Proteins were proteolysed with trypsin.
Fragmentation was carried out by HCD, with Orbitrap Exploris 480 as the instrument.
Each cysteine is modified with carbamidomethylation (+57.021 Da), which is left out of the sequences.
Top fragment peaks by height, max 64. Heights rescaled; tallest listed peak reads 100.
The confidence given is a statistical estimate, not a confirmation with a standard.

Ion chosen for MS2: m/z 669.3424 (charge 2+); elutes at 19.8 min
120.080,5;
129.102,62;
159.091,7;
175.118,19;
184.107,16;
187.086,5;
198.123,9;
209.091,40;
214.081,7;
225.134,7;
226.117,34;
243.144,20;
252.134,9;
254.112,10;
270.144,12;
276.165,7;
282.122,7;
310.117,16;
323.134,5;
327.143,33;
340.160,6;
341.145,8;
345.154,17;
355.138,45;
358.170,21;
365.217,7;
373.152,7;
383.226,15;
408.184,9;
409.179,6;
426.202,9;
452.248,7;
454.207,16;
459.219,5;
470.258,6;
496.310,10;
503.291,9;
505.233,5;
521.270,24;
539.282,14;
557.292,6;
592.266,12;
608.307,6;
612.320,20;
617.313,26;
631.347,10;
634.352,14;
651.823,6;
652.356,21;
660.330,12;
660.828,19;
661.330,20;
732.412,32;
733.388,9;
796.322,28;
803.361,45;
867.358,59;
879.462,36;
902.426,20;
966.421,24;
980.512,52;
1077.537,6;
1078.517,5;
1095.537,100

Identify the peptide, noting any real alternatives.
NKDTFTQNLTR (prob. 0.99)

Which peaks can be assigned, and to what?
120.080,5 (F immonium);
129.102,62 (unassigned);
159.091,7 (unassigned);
175.118,19 (y1);
184.107,16 (unassigned);
187.086,5 (unassigned);
198.123,9 (unassigned);
209.091,40 (unassigned);
214.081,7 (unassigned);
225.134,7 (b2-H2O);
226.117,34 (b2-NH3);
243.144,20 (b2);
252.134,9 (unassigned);
254.112,10 (unassigned);
270.144,12 (unassigned);
276.165,7 (y2);
282.122,7 (unassigned);
310.117,16 (unassigned);
323.134,5 (unassigned);
327.143,33 (unassigned);
340.160,6 (b3-H2O);
341.145,8 (b3-NH3);
345.154,17 (unassigned);
355.138,45 (unassigned);
358.170,21 (b3);
365.217,7 (unassigned);
373.152,7 (unassigned);
383.226,15 (unassigned);
408.184,9 (unassigned);
409.179,6 (unassigned);
426.202,9 (unassigned);
452.248,7 (unassigned);
454.207,16 (unassigned);
459.219,5 (b4);
470.258,6 (unassigned);
496.310,10 (unassigned);
503.291,9 (y4);
505.233,5 (unassigned);
521.270,24 (unassigned);
539.282,14 (unassigned);
557.292,6 (unassigned);
592.266,12 (unassigned);
608.307,6 (unassigned);
612.320,20 (y10++);
617.313,26 (unassigned);
631.347,10 (y5);
634.352,14 (unassigned);
651.823,6 (unassigned);
652.356,21 (unassigned);
660.330,12 (parent-H2O++);
660.828,19 (parent-NH3++);
661.330,20 (parent-NH3++ M+1);
732.412,32 (unassigned);
733.388,9 (unassigned);
796.322,28 (unassigned);
803.361,45 (unassigned);
867.358,59 (unassigned);
879.462,36 (y7);
902.426,20 (unassigned);
966.421,24 (unassigned);
980.512,52 (y8);
1077.537,6 (unassigned);
1078.517,5 (y9-NH3);
1095.537,100 (y9)